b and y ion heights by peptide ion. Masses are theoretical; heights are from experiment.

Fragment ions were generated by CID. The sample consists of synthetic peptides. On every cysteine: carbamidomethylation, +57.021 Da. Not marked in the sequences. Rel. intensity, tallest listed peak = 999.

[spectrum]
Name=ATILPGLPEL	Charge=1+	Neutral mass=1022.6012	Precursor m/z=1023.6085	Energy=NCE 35
peak_mz, Relative, assignment
286.18, 1, b3
358.20, 138, y3
399.26, 20, b4
471.28, 20, y4
496.31, 5, b5
528.30, 2, y5
553.33, 81, b6
625.36, 999, y6
666.42, 745, b7
738.44, 226, y7
763.47, 10, b8
851.52, 14, y8
892.51, 54, b9
952.57, 1, y9

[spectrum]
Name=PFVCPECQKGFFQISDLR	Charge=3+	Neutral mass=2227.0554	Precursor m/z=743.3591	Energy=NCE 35
peak_mz, Relative, assignment
245.13, 126, b2
288.20, 346, y2
302.18, 1, y5^2
344.20, 105, b3
366.21, 5, y6^2
403.23, 11, y3
490.26, 60, y4
504.23, 140, b4
513.27, 8, y8^2
541.79, 14, y9^2
601.28, 9, b5
602.27, 19, b10^2
603.35, 70, y5
605.83, 23, y10^2
669.86, 23, y11^2
675.80, 44, b11^2
730.32, 69, b6
731.40, 138, y6
749.88, 31, y12^2
813.37, 21, b13^2
814.40, 54, y13^2
862.92, 944, y14^2
869.91, 79, b14^2
878.47, 101, y7
890.35, 23, b7
913.42, 12, b15^2
942.94, 786, y15^2
970.94, 999, b16^2
992.47, 972, y16^2
1018.41, 41, b8
1025.54, 37, y8
1027.48, 29, b17^2
1066.01, 188, y17^2
1082.56, 127, y9
1146.51, 29, b9
1203.53, 8, b10
1210.66, 16, y10
1338.72, 8, y11
1350.60, 17, b11
1497.67, 16, b12
1498.75, 14, y12
1724.84, 2, y14

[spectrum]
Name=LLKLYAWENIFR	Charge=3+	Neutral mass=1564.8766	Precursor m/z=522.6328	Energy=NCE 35
peak_mz, Relative, assignment
161.60, 1, y2^2
175.12, 70, y1
218.14, 4, y3^2
227.18, 175, b2
275.16, 72, y4^2
316.21, 29, b5^2
322.19, 569, y2
339.68, 94, y5^2
351.73, 58, b6^2
355.27, 58, b3
432.72, 9, y6^2
435.27, 205, y3
444.77, 362, b7^2
509.29, 294, b8^2
549.31, 951, y4
622.86, 307, b10^2
631.42, 157, b5
670.36, 999, y10^2
678.36, 553, y5
696.39, 37, b11^2
702.45, 358, b6
726.90, 164, y11^2
864.44, 63, y6
888.53, 172, b7
935.47, 15, y7
1017.58, 51, b8
1098.54, 2, y8
1131.62, 25, b9
1211.62, 1, y9
1244.70, 2, b10

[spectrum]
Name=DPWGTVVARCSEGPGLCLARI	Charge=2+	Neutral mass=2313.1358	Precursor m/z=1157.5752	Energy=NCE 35
peak_mz, Relative, assignment
359.24, 1, y3
399.17, 1, b3
456.19, 1, b4
472.32, 1, y4
543.29, 1, y10^2
557.24, 1, b5
615.29, 1, b11^2
632.35, 2, y5
656.30, 1, b6
745.44, 1, y6
755.37, 1, b7
780.39, 2, y14^2
785.36, 1, b15^2
802.46, 1, y7
826.41, 2, b8
829.93, 1, y15^2
879.46, 2, y16^2
899.51, 4, y8
921.92, 3, b17^2
956.53, 53, y9
958.50, 16, y18^2
978.46, 1, b18^2
982.51, 2, b9
1051.54, 26, y19^2
1085.58, 5, y10
1092.03, 41, b20^2
1100.06, 999, y20^2
1142.54, 2, b10
1172.61, 2, y11
1229.57, 1, b11
1332.64, 3, y12
1358.62, 19, b12
1415.64, 1, b13
1488.74, 1, y13
1512.69, 1, b14
1569.71, 1, b15
1658.85, 1, y15
1682.80, 1, b16
1842.83, 1, b17

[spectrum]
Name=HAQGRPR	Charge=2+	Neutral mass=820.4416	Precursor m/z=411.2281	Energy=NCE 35
peak_mz, Relative, assignment
175.12, 139, y1
209.10, 701, b2
243.15, 136, y4^2
272.17, 330, y2
275.65, 69, b5^2
307.18, 120, y5^2
337.16, 57, b3
342.70, 299, y6^2
394.18, 999, b4
428.27, 20, y3
485.29, 291, y4
550.28, 253, b5
613.35, 556, y5
647.34, 81, b6
684.39, 259, y6

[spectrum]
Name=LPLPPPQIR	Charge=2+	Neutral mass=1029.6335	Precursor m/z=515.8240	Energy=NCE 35
peak_mz, Relative, assignment
175.12, 35, y1
211.14, 213, b2
257.16, 13, y4^2
288.20, 15, y2
305.69, 77, y5^2
324.23, 239, b3
354.21, 701, y6^2
410.76, 248, y7^2
416.26, 11, y3
421.28, 30, b4
459.28, 148, y8^2
513.31, 1, y4
518.33, 1, b5
610.37, 231, y5
615.39, 17, b6
707.42, 999, y6
743.45, 4, b7
820.50, 154, y7
856.53, 8, b8
917.56, 13, y8

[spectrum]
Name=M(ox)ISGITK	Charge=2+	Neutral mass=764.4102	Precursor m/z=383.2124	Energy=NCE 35
peak_mz, Relative, assignment
147.11, 73, y1
248.16, 198, y2
253.15, 26, y5^2
261.13, 206, b2
348.16, 72, b3
361.24, 234, y3
405.18, 12, b4
418.27, 160, y4
505.30, 999, y5
518.26, 64, b5
618.38, 86, y6
619.31, 75, b6